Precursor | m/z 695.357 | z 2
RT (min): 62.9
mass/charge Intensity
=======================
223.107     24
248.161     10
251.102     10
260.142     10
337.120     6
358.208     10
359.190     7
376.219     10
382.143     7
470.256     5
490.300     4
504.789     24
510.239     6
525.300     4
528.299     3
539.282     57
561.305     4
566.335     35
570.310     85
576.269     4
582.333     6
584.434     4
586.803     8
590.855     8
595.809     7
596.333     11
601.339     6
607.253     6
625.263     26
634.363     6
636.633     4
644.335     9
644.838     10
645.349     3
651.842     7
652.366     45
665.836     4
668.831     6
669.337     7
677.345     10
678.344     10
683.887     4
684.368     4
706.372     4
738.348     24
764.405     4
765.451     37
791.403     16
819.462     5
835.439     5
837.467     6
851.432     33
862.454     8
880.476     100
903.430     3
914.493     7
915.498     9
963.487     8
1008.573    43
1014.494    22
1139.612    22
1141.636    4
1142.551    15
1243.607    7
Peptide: SYMKDILYQTK 0.99
Share of listed intensity explained: 71%
Labelled peaks: 223.11: a2 | 248.16: y2 | 251.10: b2 | 260.14: int MK | 358.21: y3-H2O | 359.19: y3-NH3 | 376.22: y3 | 382.14: b3 | 504.79: y8^2+ | 510.24: b4 | 539.28: y4 | 561.31: y9-H2O^2+ | 570.31: y9^2+ | 607.25: b5-H2O | 625.26: b5 | 651.84: y10^2+ | 652.37: y5 | 738.35: b6 | 765.45: y6 | 851.43: b7 | 880.48: y7 | 1008.57: y8 | 1014.49: b8 | 1139.61: y9 | 1142.55: b9 | 1243.61: b10

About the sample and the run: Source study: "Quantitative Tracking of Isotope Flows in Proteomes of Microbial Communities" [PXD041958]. Conditions of this sample: organism: acid mine drainage microbial community; material: biofilm; time: time point 0; setting: laboratory bioreactor, 40 °C, aerobic. Digestion protease: trypsin. The mass spectrometer used was LTQ Orbitrap Velos, with CID as the fragmentation method.